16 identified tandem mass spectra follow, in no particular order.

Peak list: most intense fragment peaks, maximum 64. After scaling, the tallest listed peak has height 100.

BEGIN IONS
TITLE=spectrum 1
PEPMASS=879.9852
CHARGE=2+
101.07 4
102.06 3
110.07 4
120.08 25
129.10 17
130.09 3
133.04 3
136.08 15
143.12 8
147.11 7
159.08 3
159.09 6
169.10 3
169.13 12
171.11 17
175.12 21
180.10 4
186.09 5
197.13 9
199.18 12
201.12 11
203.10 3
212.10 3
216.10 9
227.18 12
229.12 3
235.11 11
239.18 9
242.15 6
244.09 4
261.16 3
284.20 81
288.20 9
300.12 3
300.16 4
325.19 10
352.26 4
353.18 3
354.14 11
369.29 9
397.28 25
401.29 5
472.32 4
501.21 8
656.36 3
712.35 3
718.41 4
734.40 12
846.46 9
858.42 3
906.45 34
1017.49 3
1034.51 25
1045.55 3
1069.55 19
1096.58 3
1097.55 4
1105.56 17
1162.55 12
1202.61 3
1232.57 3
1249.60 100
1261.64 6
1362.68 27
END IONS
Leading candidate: GILLISQQGDMMALLR, 0.99
Monoisotopic mass: 1757.9532 Da
Peak labels: 101.07 Q immonium, 143.12 a2, 171.11 b2, 175.12 y1, 186.09 internal-QG, 199.18 internal-IL-CO, 201.12 internal-IS, 216.10 internal-SQ, 227.18 internal-IL, 284.20 b3, 288.20 y2, 369.29 a4, 397.28 b4, 401.29 y3, 472.32 y4, 734.40 y6, 906.45 y8, 1017.49 y9-NH3, 1034.51 y9, 1232.57 y11-NH3, 1249.60 y11, 1362.68 y12

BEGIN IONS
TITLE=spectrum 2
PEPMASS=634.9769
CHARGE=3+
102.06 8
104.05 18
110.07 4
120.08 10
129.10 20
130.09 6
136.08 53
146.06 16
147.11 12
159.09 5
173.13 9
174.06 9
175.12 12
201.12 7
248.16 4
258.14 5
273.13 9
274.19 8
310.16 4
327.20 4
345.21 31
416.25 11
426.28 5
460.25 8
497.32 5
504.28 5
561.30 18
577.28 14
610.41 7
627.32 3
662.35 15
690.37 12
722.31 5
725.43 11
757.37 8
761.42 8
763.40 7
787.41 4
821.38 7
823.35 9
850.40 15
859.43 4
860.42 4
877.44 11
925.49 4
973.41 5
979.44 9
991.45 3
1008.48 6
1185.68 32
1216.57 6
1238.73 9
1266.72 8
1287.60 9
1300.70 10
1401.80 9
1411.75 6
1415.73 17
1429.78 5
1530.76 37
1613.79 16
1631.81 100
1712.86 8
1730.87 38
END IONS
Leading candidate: FKEVSVAYEC[Carbamidomethyl]LSDVEK, 0.90
Monoisotopic mass: 1901.9081 Da
Peak labels: 102.06 E immonium, 120.08 F immonium, 129.10 y1-H2O, 130.09 y1-NH3, 136.08 Y immonium, 147.11 y1, 258.14 y2-H2O, 504.28 b4, 577.28 y5, 761.42 b7, 850.40 y7, 979.44 y8

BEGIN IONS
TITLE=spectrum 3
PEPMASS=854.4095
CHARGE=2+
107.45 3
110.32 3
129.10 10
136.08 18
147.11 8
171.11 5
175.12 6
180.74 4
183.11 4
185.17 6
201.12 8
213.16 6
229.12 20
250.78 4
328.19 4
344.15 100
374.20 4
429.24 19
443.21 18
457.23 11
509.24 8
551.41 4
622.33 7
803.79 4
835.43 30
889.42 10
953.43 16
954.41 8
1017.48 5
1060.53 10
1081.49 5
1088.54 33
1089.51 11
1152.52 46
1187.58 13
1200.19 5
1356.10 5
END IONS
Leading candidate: IDDLVAQSEDLGM[Oxidation]ASK, 0.99
Monoisotopic mass: 1706.8033 Da
Peak labels: 129.10 y1-H2O, 147.11 y1, 171.11 internal-VA, 185.17 internal-LV-CO, 201.12 a2, 213.16 internal-LV, 229.12 b2, 328.19 internal-DLV, 344.15 b3, 429.24 a4, 443.21 internal-DDLV, 457.23 b4, 509.24 y5, 622.33 y6, 889.42 y9-CH4SO, 953.43 y9, 1081.49 y10, 1152.52 y11, 1187.58 y12-CH4SO

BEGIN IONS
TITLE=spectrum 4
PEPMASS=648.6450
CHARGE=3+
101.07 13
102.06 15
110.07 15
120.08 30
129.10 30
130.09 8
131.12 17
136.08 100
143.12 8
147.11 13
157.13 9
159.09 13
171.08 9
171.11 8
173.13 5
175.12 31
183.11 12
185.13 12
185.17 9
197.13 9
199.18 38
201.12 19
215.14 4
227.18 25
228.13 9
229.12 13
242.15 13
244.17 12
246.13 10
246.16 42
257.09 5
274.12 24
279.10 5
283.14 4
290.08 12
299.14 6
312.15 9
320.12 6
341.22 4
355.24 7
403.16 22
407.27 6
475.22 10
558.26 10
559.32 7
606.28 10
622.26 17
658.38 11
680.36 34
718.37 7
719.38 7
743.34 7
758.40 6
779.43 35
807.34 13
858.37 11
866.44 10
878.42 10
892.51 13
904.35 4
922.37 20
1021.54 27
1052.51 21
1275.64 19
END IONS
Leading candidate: ILLGAVEYYDGQM[Oxidation]NDAR, 0.90
Monoisotopic mass: 1942.9095 Da
Peak labels: 101.07 Q immonium, 102.06 E immonium, 136.08 Y immonium, 175.12 y1, 199.18 a2, 227.18 b2, 228.13 internal-GAV, 242.15 internal-LGA, 246.16 y2, 341.22 internal-LGAV, 355.24 internal-LLGA, 475.22 y4, 558.26 y5-CH4SO, 622.26 y5, 807.34 y7, 858.37 y8-CH4SO, 904.35 y8-H2O, 922.37 y8

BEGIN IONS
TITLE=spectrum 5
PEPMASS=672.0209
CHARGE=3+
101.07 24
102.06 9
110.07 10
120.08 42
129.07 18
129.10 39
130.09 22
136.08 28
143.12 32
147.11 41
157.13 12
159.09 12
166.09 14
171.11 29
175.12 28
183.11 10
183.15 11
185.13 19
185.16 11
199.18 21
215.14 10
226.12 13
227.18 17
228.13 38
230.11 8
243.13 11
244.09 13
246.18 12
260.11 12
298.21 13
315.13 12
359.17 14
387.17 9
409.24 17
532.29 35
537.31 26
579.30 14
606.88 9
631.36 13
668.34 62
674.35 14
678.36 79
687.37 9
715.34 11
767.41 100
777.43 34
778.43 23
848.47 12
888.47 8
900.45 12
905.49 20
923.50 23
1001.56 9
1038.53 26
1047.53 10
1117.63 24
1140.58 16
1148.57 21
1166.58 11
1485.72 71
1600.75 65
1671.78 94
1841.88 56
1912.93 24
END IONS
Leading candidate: KFMTAVVAGADGVVMQYVK, 0.99
Monoisotopic mass: 2013.0427 Da
Peak labels: 101.07 Q immonium, 120.08 F immonium, 129.10 y1-H2O, 130.09 y1-NH3, 136.08 Y immonium, 147.11 y1, 228.13 internal-VAG, 244.09 internal-GAD, 246.18 y2, 315.13 internal-AGAD, 359.17 internal-VMQ, 409.24 y3, 537.31 y4, 579.30 b5, 668.34 y5, 678.36 b6, 767.41 y6, 777.43 b7, 848.47 b8, 888.47 b9-NH3, 905.49 b9, 923.50 y8, 1038.53 y9, 1148.57 b12, 1166.58 y11

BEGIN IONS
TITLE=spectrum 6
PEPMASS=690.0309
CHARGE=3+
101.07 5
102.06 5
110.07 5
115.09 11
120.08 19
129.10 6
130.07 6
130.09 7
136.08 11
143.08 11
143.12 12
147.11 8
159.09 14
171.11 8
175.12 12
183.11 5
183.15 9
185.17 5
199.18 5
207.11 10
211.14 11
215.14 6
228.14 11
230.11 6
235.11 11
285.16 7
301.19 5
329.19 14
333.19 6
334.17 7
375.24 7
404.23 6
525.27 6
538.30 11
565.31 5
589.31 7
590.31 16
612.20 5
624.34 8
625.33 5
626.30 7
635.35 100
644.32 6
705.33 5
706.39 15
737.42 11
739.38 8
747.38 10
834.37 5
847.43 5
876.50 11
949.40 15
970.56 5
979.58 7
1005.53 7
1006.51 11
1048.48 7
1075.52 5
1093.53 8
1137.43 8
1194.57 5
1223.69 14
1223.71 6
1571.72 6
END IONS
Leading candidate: GLPINEAVILVDEDNFPGR, 0.99
Monoisotopic mass: 2067.0637 Da
Peak labels: 102.06 E immonium, 120.08 F immonium, 143.12 a2, 171.11 b2, 175.12 y1, 329.19 y3, 590.31 y5, 624.34 b6, 705.33 y6, 834.37 y7, 949.40 y8, 1048.48 y9

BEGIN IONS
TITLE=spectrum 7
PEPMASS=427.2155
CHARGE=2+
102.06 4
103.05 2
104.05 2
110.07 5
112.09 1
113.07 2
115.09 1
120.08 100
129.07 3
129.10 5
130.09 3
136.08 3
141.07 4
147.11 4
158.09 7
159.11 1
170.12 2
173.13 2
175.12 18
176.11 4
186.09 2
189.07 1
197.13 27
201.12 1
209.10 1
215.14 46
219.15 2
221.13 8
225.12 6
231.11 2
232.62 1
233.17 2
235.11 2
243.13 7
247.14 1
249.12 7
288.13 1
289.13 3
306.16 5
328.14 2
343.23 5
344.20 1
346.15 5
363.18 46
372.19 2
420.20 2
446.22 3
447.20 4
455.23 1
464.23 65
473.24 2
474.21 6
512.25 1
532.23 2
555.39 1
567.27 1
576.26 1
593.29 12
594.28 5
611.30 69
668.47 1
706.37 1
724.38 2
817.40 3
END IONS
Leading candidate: ELFTGMR, 0.99
Monoisotopic mass: 852.4164 Da
Peak labels: 102.06 a1, 104.05 M immonium, 112.09 R-NH3 immonium, 120.08 F immonium, 158.09 y1-NH3, 175.12 y1, 189.07 internal-GM, 215.14 a2, 221.13 internal-FT-CO, 225.12 b2-H2O, 231.11 internal-FT-H2O, 232.62 y4^2, 243.13 b2, 249.12 internal-FT, 289.13 y2-NH3, 306.16 y2, 346.15 y3-NH3, 363.18 y3, 372.19 b3-H2O, 446.22 y4-H2O, 447.20 y4-NH3, 464.23 y4, 473.24 b4-H2O, 593.29 y5-H2O, 594.28 y5-NH3, 611.30 y5, 706.37 y6-H2O, 724.38 y6

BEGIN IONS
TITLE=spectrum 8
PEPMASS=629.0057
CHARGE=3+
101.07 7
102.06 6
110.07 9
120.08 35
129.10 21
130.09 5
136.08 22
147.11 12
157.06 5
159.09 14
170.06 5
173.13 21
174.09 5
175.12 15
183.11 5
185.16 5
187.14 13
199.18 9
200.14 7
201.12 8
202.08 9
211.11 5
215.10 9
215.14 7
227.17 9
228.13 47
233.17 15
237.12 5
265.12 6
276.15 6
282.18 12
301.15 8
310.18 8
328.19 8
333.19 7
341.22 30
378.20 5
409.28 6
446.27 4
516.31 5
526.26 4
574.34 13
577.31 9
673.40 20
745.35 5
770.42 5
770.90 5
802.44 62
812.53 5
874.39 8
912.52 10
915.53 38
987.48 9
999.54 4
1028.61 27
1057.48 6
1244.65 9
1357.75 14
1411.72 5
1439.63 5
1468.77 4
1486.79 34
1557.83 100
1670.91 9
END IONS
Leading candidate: [Acetyl]-ATIAELQQAIRDEKEK, 0.90
Monoisotopic mass: 1883.9953 Da
Peak labels: 101.07 Q immonium, 102.06 E immonium, 129.10 y1-H2O, 130.09 y1-NH3, 147.11 y1, 215.10 b2, 276.15 y2, 310.18 b3-H2O, 328.19 b3, 770.90 y13-NH3^2, 1357.75 y11, 1468.77 y12-H2O, 1486.79 y12, 1557.83 y13, 1670.91 y14

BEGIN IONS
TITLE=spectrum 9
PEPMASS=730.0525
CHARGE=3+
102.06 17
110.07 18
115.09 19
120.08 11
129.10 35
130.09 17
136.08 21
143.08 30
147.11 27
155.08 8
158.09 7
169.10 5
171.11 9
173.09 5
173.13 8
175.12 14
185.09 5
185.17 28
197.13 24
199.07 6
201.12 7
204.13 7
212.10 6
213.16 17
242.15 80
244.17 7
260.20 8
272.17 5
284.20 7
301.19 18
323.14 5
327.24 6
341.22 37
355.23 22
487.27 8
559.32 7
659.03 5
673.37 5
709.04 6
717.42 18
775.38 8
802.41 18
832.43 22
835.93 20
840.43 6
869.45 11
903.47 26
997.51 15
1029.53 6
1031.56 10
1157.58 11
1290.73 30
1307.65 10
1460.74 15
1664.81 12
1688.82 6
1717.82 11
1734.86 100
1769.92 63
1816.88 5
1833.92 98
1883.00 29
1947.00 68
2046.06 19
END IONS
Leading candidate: AAVIVANHYAM[Oxidation]KADSGLEALK, 0.99
Monoisotopic mass: 2187.1358 Da
Peak labels: 102.06 E immonium, 110.07 H immonium, 115.09 a2, 129.10 y1-H2O, 130.09 y1-NH3, 136.08 Y immonium, 143.08 b2, 147.11 y1, 171.11 internal-AV, 185.17 internal-VI-CO, 213.16 internal-VI, 242.15 b3, 260.20 y2, 284.20 internal-AVI, 323.14 internal-ANH, 327.24 a4, 355.23 b4, 717.42 y7, 775.38 y14^2, 903.47 y9, 1157.58 b11, 1717.82 y16-NH3, 1734.86 y16, 1769.92 y17-CH4SO, 1816.88 y17-NH3, 1833.92 y17, 1883.00 y18-CH4SO, 1947.00 y18, 2046.06 y19

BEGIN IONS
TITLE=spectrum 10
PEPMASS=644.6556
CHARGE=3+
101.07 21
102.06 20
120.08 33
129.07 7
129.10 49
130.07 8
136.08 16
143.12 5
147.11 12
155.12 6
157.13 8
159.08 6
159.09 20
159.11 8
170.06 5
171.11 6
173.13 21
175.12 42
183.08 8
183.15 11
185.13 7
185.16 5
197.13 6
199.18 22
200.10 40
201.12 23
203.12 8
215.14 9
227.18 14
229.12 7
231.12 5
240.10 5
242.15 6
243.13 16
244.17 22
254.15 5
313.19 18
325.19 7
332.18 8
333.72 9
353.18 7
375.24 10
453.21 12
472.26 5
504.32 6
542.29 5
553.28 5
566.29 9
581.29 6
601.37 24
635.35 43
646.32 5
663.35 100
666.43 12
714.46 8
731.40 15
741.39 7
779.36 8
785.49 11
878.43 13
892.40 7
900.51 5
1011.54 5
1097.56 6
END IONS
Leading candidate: AQLLEWLDANDPLYDR, 0.99
Monoisotopic mass: 1930.9425 Da
Peak labels: 101.07 Q immonium, 102.06 E immonium, 136.08 Y immonium, 159.09 W immonium, 175.12 y1, 183.08 b2-NH3, 200.10 b2, 313.19 b3, 332.18 y5^2, 453.21 y3, 542.29 internal-LLEW, 566.29 y4, 646.32 y5-NH3, 663.35 y5, 741.39 b6, 892.40 y7

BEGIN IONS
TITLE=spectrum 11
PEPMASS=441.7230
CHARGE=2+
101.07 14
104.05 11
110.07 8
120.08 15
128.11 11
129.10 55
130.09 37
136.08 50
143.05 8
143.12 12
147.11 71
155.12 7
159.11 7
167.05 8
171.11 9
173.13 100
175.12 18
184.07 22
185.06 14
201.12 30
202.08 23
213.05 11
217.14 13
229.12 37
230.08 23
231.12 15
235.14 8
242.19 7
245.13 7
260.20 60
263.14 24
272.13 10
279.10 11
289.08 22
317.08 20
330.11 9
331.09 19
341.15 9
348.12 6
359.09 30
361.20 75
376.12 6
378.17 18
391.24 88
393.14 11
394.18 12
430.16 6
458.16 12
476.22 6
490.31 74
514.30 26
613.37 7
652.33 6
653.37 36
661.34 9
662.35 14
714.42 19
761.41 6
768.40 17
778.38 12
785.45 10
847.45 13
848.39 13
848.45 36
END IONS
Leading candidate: NDYVMLK, 0.99
Monoisotopic mass: 881.4317 Da
Peak labels: 104.05 M immonium, 129.10 y1-H2O, 130.09 y1-NH3, 136.08 Y immonium, 147.11 y1, 202.08 a2, 213.05 b2-NH3, 230.08 b2, 242.19 y2-H2O, 260.20 y2, 376.12 b3-NH3, 378.17 internal-DYV, 391.24 y3, 393.14 b3, 394.18 internal-YVM, 490.31 y4, 653.37 y5, 768.40 y6

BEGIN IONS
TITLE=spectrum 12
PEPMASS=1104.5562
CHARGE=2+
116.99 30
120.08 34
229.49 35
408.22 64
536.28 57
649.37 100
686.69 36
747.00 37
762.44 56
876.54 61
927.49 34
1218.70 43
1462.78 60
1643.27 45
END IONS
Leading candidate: STEGGGGTVDETIELLLQNFK, 0.90
Monoisotopic mass: 2207.0958 Da
Peak labels: 120.08 F immonium, 408.22 y3, 536.28 y4, 649.37 y5, 762.44 y6, 1218.70 y10, 1462.78 y12

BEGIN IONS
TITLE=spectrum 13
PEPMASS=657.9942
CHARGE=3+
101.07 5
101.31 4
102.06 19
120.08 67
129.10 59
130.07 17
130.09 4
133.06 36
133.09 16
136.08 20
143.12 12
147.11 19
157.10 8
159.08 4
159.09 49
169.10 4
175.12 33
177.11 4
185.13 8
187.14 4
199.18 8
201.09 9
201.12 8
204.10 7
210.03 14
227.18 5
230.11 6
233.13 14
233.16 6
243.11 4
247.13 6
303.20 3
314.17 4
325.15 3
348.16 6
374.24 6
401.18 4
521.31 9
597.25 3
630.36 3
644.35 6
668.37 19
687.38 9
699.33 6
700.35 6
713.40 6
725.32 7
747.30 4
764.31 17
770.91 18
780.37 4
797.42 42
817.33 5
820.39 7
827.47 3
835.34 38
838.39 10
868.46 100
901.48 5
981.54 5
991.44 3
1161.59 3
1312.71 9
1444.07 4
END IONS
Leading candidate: GVPYSASEEAIAEFFAGVK, 0.99
Monoisotopic mass: 1970.9626 Da
Peak labels: 102.06 E immonium, 120.08 F immonium, 129.10 a2, 130.09 y1-NH3, 136.08 Y immonium, 147.11 y1, 157.10 b2, 185.13 internal-AI, 201.09 internal-EA, 303.20 y3, 314.17 internal-EAI, 348.16 internal-PYS, 374.24 y4, 521.31 y5, 668.37 y6, 797.42 y7, 868.46 y8, 981.54 y9, 991.44 b10

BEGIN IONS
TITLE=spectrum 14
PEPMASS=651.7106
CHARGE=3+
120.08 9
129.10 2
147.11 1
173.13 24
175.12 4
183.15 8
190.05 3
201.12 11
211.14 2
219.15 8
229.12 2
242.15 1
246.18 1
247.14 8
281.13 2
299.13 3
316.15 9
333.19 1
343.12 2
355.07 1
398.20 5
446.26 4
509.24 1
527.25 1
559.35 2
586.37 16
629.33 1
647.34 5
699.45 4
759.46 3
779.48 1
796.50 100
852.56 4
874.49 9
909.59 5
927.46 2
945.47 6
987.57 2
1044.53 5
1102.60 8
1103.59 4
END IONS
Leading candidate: VFLSAEPSNVIPIGILQR, 0.90
Monoisotopic mass: 1952.1095 Da
Peak labels: 120.08 F immonium, 173.13 internal-LS-CO, 175.12 y1, 183.15 internal-IP-CO, 201.12 internal-LS, 211.14 internal-IP, 219.15 a2, 242.15 internal-LQ, 247.14 b2, 281.13 internal-PSN-H2O, 299.13 internal-PSN, 398.20 internal-PSNV, 586.37 y5, 629.33 b6-H2O, 647.34 b6, 699.45 y6, 779.48 y7-NH3, 796.50 y7, 909.59 y8, 927.46 b9-H2O, 945.47 b9, 1044.53 b10

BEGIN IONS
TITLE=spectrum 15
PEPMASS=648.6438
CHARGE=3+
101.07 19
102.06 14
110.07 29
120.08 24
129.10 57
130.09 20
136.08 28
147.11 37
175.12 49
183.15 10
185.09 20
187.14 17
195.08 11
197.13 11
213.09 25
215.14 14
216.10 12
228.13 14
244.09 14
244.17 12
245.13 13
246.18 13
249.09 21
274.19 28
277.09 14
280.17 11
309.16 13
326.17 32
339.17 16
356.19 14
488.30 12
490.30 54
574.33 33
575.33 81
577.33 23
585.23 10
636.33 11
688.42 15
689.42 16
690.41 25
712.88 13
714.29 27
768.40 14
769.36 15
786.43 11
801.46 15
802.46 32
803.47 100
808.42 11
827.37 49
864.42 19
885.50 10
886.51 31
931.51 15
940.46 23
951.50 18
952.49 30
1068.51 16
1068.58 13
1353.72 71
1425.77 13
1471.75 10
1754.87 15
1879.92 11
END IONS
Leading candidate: M[Oxidation]EDQAPSTHNVEVPFVK, 0.99
Monoisotopic mass: 1942.9095 Da
Peak labels: 101.07 Q immonium, 102.06 E immonium, 110.07 H immonium, 120.08 F immonium, 129.10 y1-H2O, 130.09 y1-NH3, 147.11 y1, 197.13 y3^2, 213.09 b2-CH4SO, 246.18 y2, 249.09 a2, 277.09 b2, 326.17 internal-EVP, 490.30 y4, 712.88 y13^2, 768.40 y14-NH3^2, 931.51 y8, 1068.58 y9, 1353.72 y12

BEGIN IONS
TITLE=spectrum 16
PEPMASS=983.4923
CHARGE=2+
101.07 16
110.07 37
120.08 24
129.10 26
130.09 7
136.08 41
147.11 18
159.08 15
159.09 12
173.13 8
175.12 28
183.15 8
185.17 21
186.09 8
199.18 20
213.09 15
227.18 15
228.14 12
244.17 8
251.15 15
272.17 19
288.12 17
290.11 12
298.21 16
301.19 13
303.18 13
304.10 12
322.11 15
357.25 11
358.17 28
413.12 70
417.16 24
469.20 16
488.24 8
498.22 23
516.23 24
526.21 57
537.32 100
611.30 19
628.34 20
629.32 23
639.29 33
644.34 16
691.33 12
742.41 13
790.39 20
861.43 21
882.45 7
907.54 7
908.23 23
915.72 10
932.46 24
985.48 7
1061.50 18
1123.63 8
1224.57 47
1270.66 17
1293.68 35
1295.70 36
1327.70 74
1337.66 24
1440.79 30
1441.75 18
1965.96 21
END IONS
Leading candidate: SAEEVLLYEAAVQEAESK, 0.90
Monoisotopic mass: 1964.9579 Da
Peak labels: 101.07 Q immonium, 129.10 y1-H2O, 130.09 y1-NH3, 136.08 Y immonium, 147.11 y1, 159.08 b2, 288.12 b3, 417.16 b4, 498.22 b5-H2O, 516.23 b5, 611.30 b6-H2O, 629.32 b6, 691.33 y6, 742.41 b7, 790.39 y7, 861.43 y8, 932.46 y9, 1061.50 y10, 1224.57 y11, 1337.66 y12, 1965.96 p

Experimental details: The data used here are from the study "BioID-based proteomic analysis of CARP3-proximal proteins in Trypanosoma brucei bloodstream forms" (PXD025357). Sample origin: Trypanosoma brucei. Digested with trypsin. These spectra were measured on Q Exactive. Multiply charged fragments may be listed at their singly charged m/z, since the data were charge-deconvoluted.